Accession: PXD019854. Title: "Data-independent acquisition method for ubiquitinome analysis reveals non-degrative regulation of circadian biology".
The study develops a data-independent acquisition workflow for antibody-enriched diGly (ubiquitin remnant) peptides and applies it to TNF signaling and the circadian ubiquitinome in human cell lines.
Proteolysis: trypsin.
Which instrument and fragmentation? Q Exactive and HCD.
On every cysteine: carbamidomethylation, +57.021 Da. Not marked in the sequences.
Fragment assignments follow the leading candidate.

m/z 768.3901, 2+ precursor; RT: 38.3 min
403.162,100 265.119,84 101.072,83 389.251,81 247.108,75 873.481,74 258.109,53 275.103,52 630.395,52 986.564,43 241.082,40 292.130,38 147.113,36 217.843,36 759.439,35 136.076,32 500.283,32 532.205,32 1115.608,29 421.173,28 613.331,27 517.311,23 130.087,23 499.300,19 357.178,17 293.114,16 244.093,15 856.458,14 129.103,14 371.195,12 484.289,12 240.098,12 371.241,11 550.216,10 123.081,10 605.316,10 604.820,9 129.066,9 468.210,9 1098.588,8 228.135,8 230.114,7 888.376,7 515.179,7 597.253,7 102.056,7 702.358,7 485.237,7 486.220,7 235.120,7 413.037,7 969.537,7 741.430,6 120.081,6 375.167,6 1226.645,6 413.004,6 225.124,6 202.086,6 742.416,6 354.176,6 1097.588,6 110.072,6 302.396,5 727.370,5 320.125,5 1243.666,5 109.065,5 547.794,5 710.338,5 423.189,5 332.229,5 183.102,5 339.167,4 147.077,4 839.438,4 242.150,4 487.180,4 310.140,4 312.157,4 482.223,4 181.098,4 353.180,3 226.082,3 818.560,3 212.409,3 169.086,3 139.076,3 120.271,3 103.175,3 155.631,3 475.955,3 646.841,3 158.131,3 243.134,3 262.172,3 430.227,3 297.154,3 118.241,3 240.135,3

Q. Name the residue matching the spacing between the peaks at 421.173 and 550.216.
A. Measured gap 129.043 versus residue mass 129.043: a match to glutamate (E).

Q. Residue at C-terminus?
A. Residue: lysine (K).

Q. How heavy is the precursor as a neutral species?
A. It is 1534.766 Da, since (m/z − 1.00728) × 2 gives that value.

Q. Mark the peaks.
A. b3-H2O+ = 403.16, a2+ = 265.12, immonium Q = 101.07, y2+ = 389.25, y6+ = 873.48, int. QE = 258.11, b2-H2O+ = 275.10, y4+ = 630.40, y7+ = 986.56, int. YQ = 292.13, y1+ = 147.11, y5+ = 759.44, immonium Y = 136.08, y3-NH3+ = 500.28, b4-H2O+ = 532.21, y8+ = 1115.61, b3+ = 421.17, y9-H2O++ = 613.33, y3+ = 517.31, y1-NH3+ = 130.09, y3-H2O+ = 499.30, int. ELN = 357.18, b2+ = 293.11, int. NE = 244.09, y6-NH3+ = 856.46, y1-H2O+ = 129.10, int. QEL = 371.20, int. LQK[+114.0429] = 484.29, int. QE-H2O = 240.10, y2-H2O+ = 371.24, b4+ = 550.22, y8-NH3+ = 1098.59, int. LN = 228.14, int. QE-CO = 230.11, b7-H2O+ = 888.38, a1+ = 102.06, int. QELN = 485.24, int. ELNE = 486.22, y7-NH3+ = 969.54, y5-H2O+ = 741.43, y9-NH3+ = 1226.65, int. EL-H2O = 225.12, y5-NH3+ = 742.42, y8-H2O+ = 1097.59, y9+ = 1243.67, int. ELN-H2O = 339.17, int. LQ = 242.15, int. QEL-H2O = 353.18, int. NE-H2O = 226.08, int. EL = 243.13

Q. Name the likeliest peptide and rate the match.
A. EYQELNELQK[+114.0429]K
Reliability: near certain